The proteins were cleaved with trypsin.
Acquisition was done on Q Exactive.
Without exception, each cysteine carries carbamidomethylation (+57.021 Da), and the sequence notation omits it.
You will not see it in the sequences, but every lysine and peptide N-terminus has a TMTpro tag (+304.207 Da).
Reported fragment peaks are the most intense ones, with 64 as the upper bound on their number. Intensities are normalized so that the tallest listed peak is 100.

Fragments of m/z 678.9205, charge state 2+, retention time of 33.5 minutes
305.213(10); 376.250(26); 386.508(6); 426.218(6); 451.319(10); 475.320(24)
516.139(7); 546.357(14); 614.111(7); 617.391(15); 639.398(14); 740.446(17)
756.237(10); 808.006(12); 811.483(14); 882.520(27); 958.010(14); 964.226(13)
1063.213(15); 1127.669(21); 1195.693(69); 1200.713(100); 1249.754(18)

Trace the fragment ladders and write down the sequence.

For the precursor at m/z 678.9205 in charge state 2+, the neutral mass is 1355.826 Da.

y fragments, read from the C-terminus, starting with one water and one proton (19.018):
y1 451.319: +432.301 = K(+304.21)
y3 639.398: +188.079 = a mass that would fit G + M, or S + T
y4 740.446: +101.048 = T
y5 811.483: +71.037 = A
y6 882.520: +71.037 = A
MH+ exceeds the last y ion by 474.31, corresponding to a mass that would fit A + V, or G + L/I, after taking off the terminal +304.21

b ions: N-terminus first, starting mass one proton (1.007):
b1 376.250: +375.243 = A with the terminal +304.21
b2 475.320: +99.070 = V
b3 546.357: +71.037 = A
b4 617.391: +71.034 = A

Sequence with mass gaps: AVAAT[188.079 Da]K.

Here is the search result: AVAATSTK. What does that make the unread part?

ST accounts for the 188.079 gap (calc. 188.080).
Its calculated mass is 1355.827 Da, and the precursor gives 1355.826.

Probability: 0.99
Annotated peaks: 882.52 is y(6) | 376.25 is b(1) | 475.32 is b(2) | 740.45 is y(4) | 617.39 is b(4) | 639.40 is y(3) | 811.48 is y(5) | 546.36 is b(3) | 451.32 is y(1) | 305.21 is whole tag